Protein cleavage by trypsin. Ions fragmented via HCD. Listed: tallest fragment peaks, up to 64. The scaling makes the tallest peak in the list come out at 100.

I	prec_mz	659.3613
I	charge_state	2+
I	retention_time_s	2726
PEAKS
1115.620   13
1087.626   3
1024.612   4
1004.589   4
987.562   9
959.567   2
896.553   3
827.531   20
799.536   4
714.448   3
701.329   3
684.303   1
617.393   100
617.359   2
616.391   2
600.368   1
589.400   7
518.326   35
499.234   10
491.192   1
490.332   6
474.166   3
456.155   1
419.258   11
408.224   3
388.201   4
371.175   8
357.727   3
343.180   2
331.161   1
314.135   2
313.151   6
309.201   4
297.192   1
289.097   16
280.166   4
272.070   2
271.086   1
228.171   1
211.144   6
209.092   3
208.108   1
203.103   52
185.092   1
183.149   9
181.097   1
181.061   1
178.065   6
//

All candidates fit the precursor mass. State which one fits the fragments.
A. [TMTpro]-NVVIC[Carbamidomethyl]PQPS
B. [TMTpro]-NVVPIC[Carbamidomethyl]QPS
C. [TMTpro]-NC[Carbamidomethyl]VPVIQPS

B

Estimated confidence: 0.99
Ion assignments:
ion	m/z
int(PI-CO)	183.149
y2-H2O	185.092
y2	203.103
int(PI)	211.144
int(C[Carbamidomethyl]Q)	289.097
y3-H2O	313.151
y3-NH3	314.135
y3	331.161
int(PIC[Carbamidomethyl])	371.175
b1	419.258
y4-NH3	474.166
a2	490.332
y4	491.192
int(PIC[Carbamidomethyl]Q)	499.234
b2	518.326
a3	589.400
b3-NH3	600.368
b3	617.393
y6-NH3	684.303
y6	701.329
b4	714.448
a5	799.536
b5	827.531
a6	959.567
b6	987.562
a7	1087.626
b7	1115.620